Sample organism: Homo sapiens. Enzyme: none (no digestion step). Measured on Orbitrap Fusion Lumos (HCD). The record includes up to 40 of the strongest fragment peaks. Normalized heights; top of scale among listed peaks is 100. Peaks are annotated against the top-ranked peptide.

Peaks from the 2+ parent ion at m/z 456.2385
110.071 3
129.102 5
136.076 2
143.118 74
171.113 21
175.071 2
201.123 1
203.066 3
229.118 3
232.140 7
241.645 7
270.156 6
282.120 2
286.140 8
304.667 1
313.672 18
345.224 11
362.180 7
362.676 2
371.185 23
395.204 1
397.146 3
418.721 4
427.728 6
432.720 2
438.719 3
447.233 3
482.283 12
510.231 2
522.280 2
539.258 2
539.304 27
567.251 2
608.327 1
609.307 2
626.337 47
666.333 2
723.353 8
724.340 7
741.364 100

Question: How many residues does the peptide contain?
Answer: Peptide length = 9 residues.

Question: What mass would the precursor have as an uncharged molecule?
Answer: In daltons, 910.462, from (m/z − 1.00728) × 2.

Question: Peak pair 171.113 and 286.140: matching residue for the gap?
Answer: Measured gap 115.027 versus residue mass 115.027: a match to aspartate (D).

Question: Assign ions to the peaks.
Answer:
m/z 232.140: y2
m/z 345.224: y3
m/z 482.283: y4
m/z 241.645: y4++
m/z 539.304: y5
m/z 270.156: y5++
m/z 626.337: y6
m/z 313.672: y6++
m/z 741.364: y7
m/z 371.185: y7++
m/z 427.728: y8++
m/z 171.113: b2
m/z 286.140: b3
m/z 567.251: b6
m/z 418.721: b8++
m/z 522.280: y5-NH3
m/z 608.327: y6-H2O
m/z 609.307: y6-NH3
m/z 304.667: y6-H2O++
m/z 723.353: y7-H2O
m/z 724.340: y7-NH3
m/z 362.180: y7-H2O++
m/z 362.676: y7-NH3++
m/z 143.118: a2
m/z 539.258: a6
m/z 447.233: p-H2O++
m/z 175.071: int(DS-CO)
m/z 201.123: int(LD-CO)
m/z 203.066: int(DS)
m/z 229.118: int(LD)
m/z 282.120: int(SGH)
m/z 395.204: int(SGHI)
m/z 397.146: int(DSGH)
m/z 110.071: immonium H

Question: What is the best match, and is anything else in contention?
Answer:
  GLDSGHIRG (almost certain)

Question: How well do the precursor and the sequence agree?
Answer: With a calculated m/z of 456.2383, the error comes to +0.4 ppm.

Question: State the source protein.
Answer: Thiosulfate sulfurtransferase (TST, Q16762), residues 199 to 207.